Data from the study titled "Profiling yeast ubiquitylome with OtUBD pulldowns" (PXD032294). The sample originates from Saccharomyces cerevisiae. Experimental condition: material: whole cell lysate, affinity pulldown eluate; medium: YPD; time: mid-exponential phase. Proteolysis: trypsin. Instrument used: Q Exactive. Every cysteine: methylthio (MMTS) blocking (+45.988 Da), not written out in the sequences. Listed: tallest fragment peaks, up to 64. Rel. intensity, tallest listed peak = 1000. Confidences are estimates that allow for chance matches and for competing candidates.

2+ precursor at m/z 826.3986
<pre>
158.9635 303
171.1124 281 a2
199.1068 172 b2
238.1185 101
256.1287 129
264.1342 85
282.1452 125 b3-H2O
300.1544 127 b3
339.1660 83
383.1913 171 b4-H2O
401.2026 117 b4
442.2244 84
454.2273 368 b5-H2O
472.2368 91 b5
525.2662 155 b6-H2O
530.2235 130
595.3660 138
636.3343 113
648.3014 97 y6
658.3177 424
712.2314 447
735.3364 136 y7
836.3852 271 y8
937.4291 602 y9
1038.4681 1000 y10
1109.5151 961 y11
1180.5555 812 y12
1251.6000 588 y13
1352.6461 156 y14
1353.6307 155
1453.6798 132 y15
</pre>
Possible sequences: {"TPTTAAATTTSSNANSR": "near certain, 99%"}
Elemental formula: C64H110N22O29; Calculated monoisotopic mass: 1650.7809 Da; Mass error: +1.1 ppm; Explained intensity: 74%; Source protein: General negative regulator of transcription subunit 3 (NOT3, P06102); Location: 431-447; Measured neutral mass: 1650.783 Da